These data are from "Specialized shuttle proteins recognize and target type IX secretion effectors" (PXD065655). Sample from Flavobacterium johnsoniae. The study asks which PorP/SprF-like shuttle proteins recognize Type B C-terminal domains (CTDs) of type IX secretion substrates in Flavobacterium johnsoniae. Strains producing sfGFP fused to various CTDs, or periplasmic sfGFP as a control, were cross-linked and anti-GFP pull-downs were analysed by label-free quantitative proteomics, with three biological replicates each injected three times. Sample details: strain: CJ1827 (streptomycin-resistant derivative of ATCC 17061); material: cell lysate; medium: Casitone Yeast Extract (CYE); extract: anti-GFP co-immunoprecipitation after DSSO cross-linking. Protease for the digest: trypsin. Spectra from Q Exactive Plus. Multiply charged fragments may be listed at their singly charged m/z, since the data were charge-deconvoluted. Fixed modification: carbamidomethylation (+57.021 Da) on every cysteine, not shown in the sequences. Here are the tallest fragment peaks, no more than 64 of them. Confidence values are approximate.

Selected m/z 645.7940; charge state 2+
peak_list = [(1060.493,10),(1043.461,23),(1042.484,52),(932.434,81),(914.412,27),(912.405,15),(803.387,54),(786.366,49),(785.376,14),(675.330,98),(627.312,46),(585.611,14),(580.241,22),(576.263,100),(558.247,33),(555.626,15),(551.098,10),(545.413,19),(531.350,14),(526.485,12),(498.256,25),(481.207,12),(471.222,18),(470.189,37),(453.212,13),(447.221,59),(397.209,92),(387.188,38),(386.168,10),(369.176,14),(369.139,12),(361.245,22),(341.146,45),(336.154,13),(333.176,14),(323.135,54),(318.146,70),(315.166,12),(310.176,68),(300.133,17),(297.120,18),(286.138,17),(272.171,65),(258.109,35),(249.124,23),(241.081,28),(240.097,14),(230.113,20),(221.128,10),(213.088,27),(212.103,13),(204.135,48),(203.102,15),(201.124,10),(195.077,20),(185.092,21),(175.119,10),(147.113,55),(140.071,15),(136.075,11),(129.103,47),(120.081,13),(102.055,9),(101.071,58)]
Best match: ETQEQVENEGK, 0.99
PTMs: none | Formula: C51H83N15O24 | Precursor error: -0.1 ppm | Intensity explained: 54% | Protein: Carboxyl-terminal processing protease (SAMN05444388_101511, A0A1M5GQG6) | Taxon: Flavobacterium johnsoniae | Measured neutral mass: 1289.573 Da | Residues whose order the peaks leave open: E1-T2
Peaks accounted for: {"147.113": "y1+", "204.135": "y2+", "333.176": "y3+", "447.221": "y4+", "576.263": "y5+", "675.330": "y6+", "803.387": "y7+", "932.434": "y8+", "1060.493": "y9+", "129.103": "y1-H2O+", "315.166": "y3-H2O+", "558.247": "y5-H2O+", "785.376": "y7-H2O+", "786.366": "y7-NH3+", "1042.484": "y9-H2O+", "1043.461": "y9-NH3+", "213.088": "b2-H2O+", "341.146": "b3-H2O+", "470.189": "b4-H2O+", "102.055": "a1+", "203.102": "a2+", "212.103": "int TQ-H2O", "230.113": "int TQ", "240.097": "int QE-H2O", "258.109": "int QE", "386.168": "int QEQ", "471.222": "int QVEN", "101.071": "imm Q"}